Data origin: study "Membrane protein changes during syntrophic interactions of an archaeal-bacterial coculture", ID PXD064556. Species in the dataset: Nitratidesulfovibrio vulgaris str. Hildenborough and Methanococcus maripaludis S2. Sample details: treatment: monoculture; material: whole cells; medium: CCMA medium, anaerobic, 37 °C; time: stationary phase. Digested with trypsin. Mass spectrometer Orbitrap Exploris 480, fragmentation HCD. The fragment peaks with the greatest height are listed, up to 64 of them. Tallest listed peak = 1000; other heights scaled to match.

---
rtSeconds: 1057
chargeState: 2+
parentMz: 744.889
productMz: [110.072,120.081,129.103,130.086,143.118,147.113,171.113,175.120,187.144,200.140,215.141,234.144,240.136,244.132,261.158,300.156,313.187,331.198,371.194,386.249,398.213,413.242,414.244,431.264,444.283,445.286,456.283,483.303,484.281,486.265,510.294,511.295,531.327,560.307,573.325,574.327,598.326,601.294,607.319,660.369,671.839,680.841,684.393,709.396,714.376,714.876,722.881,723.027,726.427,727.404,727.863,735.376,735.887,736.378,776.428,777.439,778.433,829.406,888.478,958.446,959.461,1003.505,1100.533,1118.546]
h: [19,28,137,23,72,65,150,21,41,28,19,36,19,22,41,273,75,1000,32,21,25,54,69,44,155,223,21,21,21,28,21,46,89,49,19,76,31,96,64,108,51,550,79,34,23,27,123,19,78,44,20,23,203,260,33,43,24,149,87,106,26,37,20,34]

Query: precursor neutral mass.
The neutral mass is 1487.763 Da, from (m/z − 1.00728) × 2.

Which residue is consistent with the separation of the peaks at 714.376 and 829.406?
The two peaks differ by 115.030; this matches aspartate (D), residue mass 115.027.

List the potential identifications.
  TIRDDLDEVREK: secure

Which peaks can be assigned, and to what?
736.378 [precursor-NH3^2], 735.887 [precursor-H2O^2], 829.406 [b7], 129.103 [y1-H2O], 660.369 [y5], 958.446 [b8], 601.294 [b5], 531.327 [y4], 888.478 [y7], 414.244 [y3-H2O], 147.113 [y1], 607.319 [b10^2], 671.839 [b11^2], 187.144 [a2], 1003.505 [y8], 1118.546 [y9], 486.265 [b4], 130.086 [y1-NH3], 714.376 [b6], 1100.533 [y9-H2O], 215.141 [b2]

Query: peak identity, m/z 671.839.
m/z 671.839 is assigned as b11^2, that is, the first 11 residues (TIRDDLDEVRE), charge 2+.

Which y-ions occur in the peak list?
y1, y4, y5, y7, y8 and y9.

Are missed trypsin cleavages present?
2, C-terminal to R3 and R10.

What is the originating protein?
Uncharacterized protein (MMP1268, Q6LXT0, Methanococcus maripaludis), residues 85 to 96.